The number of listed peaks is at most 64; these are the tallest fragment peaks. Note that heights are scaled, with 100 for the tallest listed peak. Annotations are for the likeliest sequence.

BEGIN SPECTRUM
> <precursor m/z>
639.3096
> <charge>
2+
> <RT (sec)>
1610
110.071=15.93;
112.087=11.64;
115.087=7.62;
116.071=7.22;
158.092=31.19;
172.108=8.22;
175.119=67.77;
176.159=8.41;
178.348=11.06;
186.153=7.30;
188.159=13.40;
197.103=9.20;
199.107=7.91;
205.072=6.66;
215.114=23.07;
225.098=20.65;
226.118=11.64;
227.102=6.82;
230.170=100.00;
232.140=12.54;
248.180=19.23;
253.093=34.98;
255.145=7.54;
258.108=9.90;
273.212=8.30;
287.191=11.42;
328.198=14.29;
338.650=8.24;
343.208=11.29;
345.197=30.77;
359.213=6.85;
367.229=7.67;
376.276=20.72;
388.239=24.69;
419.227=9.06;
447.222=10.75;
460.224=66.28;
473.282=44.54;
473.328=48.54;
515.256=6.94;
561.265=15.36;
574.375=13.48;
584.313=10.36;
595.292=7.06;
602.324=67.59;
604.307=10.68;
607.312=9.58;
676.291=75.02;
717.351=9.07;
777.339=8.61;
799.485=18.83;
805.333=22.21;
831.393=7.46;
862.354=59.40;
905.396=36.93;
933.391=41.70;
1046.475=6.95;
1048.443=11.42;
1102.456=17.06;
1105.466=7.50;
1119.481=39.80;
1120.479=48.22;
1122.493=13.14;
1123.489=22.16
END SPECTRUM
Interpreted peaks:
175.119	y1
232.140	y2
473.282	y5
602.324	y6
717.351	y7
831.393	y8
287.191	b1
447.222	b2
561.265	b3
676.291	b4
805.333	b5
862.354	b6
933.391	b7
1046.475	b8
158.092	y1-NH3
215.114	y2-NH3
328.198	y3-NH3
584.313	y6-H2O
419.227	a2
777.339	a5
905.396	a7
258.108	int. EGA
112.087	immonium R-NH3
230.170	intact tag
Potential peptides:
1. [TMT6plex]-GC[Carbamidomethyl]NDEGALGR	0.99
Theoretical neutral mass: 1276.6033 Da
Bond coverage: 9 of 9
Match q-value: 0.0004
Measured neutral mass: 1276.605 Da
Order not shown by the fragments: none

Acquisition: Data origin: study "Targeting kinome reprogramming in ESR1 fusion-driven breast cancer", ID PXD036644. Species in the dataset: Homo sapiens and Mus musculus. Conditions of this sample: material: patient-derived xenograft tumor; clinical group: ER-positive breast cancer; fraction: 05. Digestion: trypsin. Instrument: LTQ Orbitrap; fragmentation: HCD.